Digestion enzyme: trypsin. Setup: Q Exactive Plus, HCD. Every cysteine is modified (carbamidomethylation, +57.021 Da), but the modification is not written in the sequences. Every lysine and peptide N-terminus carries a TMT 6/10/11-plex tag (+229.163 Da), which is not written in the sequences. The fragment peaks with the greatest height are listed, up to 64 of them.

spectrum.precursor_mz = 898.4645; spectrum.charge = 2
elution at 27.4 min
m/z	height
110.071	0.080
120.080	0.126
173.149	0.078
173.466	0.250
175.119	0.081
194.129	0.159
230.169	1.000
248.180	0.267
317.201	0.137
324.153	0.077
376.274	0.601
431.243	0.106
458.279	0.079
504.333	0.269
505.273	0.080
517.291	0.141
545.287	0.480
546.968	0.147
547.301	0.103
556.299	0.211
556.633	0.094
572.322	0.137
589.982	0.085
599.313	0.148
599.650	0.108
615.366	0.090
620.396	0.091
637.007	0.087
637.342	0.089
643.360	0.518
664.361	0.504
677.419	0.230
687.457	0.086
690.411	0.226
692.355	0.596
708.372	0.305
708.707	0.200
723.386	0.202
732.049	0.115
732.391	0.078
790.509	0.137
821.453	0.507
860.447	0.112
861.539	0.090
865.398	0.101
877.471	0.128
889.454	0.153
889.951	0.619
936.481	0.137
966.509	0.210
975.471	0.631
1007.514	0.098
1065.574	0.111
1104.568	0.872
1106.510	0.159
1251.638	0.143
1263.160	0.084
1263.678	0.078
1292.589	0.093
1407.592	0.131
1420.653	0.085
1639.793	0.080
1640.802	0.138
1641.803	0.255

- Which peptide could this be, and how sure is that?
  SNNFPADMWQK 99%

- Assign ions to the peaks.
  120.080 (imm. F); 230.169 (intact tag); 317.201 (b(1)); 376.274 (y(1)); 431.243 (b(2)); 504.333 (y(2)); 517.291 (a(3)); 545.287 (b(3)); 664.361 (a(4)); 690.411 (y(3)); 692.355 (b(4)); 821.453 (y(4)); 860.447 (b(6)); 889.454 (p-H2O²⁺); 889.951 (p-NH3²⁺); 936.481 (y(5)); 975.471 (b(7)); 1007.514 (y(6)); 1104.568 (y(7)); 1106.510 (b(8)); 1251.638 (y(8)); 1292.589 (b(9)); 1420.653 (b(10))

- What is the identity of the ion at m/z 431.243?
  The signal at m/z 431.243 is annotated b(2): the first 2 residues (SN), charge 1+.

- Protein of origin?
  Isovaleryl-CoA dehydrogenase-like protein (CTHT_0013310, G0S1E5, Chaetomium thermophilum), residues 83 to 93.

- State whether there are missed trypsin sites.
  No, none.

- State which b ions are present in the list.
  b1, b2, b3, b4, b6, b7, b8, b9 and b10.